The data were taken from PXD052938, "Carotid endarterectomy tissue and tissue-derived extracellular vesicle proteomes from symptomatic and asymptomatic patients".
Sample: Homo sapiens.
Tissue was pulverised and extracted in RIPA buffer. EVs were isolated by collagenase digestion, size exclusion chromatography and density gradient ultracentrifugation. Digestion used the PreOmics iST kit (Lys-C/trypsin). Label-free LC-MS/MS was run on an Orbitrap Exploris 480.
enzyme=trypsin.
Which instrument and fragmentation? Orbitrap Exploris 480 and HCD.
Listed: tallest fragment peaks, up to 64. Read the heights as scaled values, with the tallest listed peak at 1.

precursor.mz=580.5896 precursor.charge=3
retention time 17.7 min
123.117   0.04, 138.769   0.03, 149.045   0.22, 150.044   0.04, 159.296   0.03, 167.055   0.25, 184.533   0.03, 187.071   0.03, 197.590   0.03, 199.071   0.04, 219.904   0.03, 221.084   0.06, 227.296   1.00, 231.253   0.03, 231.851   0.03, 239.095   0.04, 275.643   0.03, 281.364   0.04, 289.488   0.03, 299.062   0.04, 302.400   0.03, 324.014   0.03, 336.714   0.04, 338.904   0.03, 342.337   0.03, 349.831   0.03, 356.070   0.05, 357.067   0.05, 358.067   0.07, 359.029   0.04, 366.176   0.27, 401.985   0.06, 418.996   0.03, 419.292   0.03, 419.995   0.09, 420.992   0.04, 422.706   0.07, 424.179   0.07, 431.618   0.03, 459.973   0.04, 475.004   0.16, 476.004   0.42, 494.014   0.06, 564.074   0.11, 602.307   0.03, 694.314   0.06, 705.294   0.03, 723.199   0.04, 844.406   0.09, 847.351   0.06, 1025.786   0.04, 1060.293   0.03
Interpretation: QGGPPAADAAGPDDM(+15.99)EPK [uncertain]
Measured neutral mass: 1738.747 Da
Fragment assignments:
| m/z | ion |
|---|---|
| 424.179 | y7^2 |
| 847.351 | y7 |
| 694.314 | b8 |